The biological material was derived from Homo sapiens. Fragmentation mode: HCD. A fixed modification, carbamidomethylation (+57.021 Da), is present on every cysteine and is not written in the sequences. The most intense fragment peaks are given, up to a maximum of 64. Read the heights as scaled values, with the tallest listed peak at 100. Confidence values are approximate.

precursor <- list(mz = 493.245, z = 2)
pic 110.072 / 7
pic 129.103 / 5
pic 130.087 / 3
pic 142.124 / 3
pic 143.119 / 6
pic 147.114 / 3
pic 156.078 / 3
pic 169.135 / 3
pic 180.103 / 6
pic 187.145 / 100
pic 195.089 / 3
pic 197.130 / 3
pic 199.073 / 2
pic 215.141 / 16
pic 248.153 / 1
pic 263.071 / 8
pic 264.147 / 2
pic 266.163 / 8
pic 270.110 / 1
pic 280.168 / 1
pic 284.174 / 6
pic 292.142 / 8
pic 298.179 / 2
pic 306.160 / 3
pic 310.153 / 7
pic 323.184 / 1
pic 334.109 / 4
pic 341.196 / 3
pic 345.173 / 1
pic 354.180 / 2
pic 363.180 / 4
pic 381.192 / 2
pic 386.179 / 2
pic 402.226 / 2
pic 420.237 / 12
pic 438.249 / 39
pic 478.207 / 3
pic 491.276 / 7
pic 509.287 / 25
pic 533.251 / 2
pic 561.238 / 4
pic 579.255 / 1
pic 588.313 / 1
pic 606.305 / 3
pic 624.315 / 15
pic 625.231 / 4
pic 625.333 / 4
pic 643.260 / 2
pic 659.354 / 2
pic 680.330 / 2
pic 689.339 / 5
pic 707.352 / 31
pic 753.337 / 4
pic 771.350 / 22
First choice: TLM[Oxidation]DAPGHK (confidence 99%)
Modified residues: oxidation on M3 | Theoretical neutral mass: 984.4699 Da | Cleavages seen: 7 of 8 | Residues whose order the peaks leave open: T1-L2
Matched peaks:
- H immonium, 110.07
- y1-H2O, 129.10
- y1-NH3, 130.09
- y1, 147.11
- a2, 187.15
- internal-GH, 195.09
- b2-H2O, 197.13
- b2, 215.14
- internal-M[Oxidation]D, 263.07
- y2-H2O, 266.16
- y2, 284.17
- internal-PGH, 292.14
- b3-CH4SO, 298.18
- y3-H2O, 323.18
- internal-M[Oxidation]DA, 334.11
- y3, 341.20
- y7-CH4SO^2, 354.18
- internal-APGH, 363.18
- y7^2, 386.18
- y4-H2O, 420.24
- y4, 438.25
- y5, 509.29
- y6-H2O, 606.31
- y6, 624.32
- y7-CH4SO, 707.35
- y7-H2O, 753.34
- y7, 771.35